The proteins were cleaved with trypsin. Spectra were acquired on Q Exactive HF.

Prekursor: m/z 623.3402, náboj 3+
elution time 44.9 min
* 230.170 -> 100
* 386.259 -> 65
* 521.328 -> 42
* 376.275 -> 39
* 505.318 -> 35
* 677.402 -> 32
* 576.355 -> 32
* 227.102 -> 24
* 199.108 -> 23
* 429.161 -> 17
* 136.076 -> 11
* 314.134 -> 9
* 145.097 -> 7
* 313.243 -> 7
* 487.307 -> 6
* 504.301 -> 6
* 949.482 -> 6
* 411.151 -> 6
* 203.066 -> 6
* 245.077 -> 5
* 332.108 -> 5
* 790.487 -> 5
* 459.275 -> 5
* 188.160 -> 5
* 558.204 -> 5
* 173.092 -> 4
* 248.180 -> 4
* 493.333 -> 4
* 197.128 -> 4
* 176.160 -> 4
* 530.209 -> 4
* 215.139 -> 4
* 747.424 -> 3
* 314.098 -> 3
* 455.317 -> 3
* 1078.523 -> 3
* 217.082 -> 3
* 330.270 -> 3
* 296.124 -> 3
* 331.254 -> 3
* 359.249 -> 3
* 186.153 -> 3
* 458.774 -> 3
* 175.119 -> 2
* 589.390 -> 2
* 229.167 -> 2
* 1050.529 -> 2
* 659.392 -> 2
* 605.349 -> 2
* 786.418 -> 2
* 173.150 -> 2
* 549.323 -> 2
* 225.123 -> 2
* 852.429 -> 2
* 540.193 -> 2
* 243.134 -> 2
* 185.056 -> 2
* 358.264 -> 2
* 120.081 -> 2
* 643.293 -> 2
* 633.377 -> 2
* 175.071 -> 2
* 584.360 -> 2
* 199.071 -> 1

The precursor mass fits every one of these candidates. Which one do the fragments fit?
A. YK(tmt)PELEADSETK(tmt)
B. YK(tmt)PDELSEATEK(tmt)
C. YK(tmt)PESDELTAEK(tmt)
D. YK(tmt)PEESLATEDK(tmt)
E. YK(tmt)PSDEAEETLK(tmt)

Choice C (YK(tmt)PESDELTAEK(tmt)). Tally of matched b and y ions: 3 for A, 4 for B, 9 for C, 3 for D and 3 for E.

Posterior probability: 99%
Identified fragments:
mz,ion
136.076,immonium Y
230.170,intact tag
296.124,internal PES-H2O
314.098,internal ESD-H2O
314.134,internal PES
332.108,internal ESD
358.264,y1-H2O
359.249,y1-NH3
376.275,y1
429.161,internal PESD
487.307,y2-H2O
493.333,a2
504.301,b2-NH3
505.318,y2
521.328,b2
558.204,internal PESDE
576.355,y3
584.360,internal K(tmt)PE
659.392,y4-H2O
677.402,y4
747.424,b4
790.487,y5
949.482,b6
1050.529,a7
1078.523,b7